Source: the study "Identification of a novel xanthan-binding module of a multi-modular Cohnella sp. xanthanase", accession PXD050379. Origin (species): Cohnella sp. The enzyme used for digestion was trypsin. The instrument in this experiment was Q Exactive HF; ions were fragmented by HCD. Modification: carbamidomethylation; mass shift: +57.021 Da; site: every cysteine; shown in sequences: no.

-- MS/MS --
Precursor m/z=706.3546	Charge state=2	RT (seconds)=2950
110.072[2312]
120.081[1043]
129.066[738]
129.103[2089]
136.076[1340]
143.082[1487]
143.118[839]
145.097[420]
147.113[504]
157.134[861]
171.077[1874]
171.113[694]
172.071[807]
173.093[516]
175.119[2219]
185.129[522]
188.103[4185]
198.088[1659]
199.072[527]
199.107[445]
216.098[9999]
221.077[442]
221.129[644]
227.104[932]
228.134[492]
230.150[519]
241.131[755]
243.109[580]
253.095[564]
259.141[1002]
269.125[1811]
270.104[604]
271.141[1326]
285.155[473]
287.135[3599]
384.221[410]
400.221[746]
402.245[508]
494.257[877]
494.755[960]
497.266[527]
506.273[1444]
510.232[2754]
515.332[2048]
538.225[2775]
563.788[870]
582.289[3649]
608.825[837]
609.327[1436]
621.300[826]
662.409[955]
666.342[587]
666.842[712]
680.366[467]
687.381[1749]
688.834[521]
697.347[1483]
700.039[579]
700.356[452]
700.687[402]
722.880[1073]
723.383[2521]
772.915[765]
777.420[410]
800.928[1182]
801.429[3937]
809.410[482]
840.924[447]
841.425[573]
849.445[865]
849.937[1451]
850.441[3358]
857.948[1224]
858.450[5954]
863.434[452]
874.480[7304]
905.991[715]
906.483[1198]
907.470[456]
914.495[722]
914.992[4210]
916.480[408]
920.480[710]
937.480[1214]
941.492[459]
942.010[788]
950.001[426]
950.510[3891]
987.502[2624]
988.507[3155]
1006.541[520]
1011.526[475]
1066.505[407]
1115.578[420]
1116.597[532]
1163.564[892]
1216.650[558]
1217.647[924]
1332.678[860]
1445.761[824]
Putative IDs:
1. GLDDHPDNLLFR (almost certain)
Modified residues: none; Monoisotopic mass: 1410.6892 Da; Precursor error: +3.9 ppm; Share of listed intensity explained: 19%; Bond coverage: 6 of 11; Neutral mass: 1410.695 Da; Residues the ladder does not order: G1-L2, D7-F11
Matched peaks: 175.119 is y1 | 777.420 is y6 | 874.480 is y7 | 1011.526 is y8 | 506.273 is y8(2+) | 563.788 is y9(2+) | 621.300 is y10(2+) | 171.113 is b2 | 538.225 is b5 | 497.266 is y8-H2O(2+) | 143.118 is a2 | 510.232 is a5 | 697.347 is p-H2O(2+) | 110.072 is immonium H | 120.081 is immonium F
Likely also present: NTALNGVLDTKHYGDILNR, charge 3, m/z 705.38; its peaks: 216.098 is b2 | 287.135 is b3 | 400.221 is b4 | 402.245 is y3 | 515.332 is y4 | 687.381 is y6 | 850.441 is y7 | 987.502 is y8 | 1216.650 is y10